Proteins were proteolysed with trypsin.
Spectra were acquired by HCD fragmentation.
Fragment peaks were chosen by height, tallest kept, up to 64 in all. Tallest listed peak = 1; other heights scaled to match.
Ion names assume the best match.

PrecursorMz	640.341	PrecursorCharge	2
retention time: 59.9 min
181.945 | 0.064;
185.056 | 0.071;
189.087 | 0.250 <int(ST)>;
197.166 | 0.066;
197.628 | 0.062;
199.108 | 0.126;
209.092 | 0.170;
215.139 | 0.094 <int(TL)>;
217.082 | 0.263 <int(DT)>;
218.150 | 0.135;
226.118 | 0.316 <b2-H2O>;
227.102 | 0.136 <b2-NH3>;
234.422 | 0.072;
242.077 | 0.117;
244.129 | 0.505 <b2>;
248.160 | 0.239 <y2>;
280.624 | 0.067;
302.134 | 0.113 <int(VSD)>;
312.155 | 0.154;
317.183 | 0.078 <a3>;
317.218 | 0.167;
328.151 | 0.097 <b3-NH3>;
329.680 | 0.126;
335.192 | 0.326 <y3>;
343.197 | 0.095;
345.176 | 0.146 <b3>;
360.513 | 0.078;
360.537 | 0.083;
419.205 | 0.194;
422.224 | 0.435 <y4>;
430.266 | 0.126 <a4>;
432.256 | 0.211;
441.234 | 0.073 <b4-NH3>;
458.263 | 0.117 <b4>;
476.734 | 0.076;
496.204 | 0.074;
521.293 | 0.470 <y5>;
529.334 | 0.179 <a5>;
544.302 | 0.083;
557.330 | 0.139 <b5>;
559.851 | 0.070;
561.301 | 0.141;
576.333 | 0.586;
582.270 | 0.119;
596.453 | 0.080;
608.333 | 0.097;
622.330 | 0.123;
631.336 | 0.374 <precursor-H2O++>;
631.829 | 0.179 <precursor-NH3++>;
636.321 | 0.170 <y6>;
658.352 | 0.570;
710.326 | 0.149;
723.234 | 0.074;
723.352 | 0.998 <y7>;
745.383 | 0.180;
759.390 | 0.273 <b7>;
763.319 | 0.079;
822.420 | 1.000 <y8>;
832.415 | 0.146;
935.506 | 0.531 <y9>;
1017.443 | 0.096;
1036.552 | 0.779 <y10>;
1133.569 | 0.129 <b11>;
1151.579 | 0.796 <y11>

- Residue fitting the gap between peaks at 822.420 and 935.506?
  The gap comes to 113.086. The residue that fits is leucine or isoleucine (L/I), residue mass 113.084.

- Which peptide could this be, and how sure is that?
  KDTLVSDVSSTK
Certainty: 99%

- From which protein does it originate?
  Prephenate dehydrogenase (tyrA, Q8KG84), residues 96 to 107.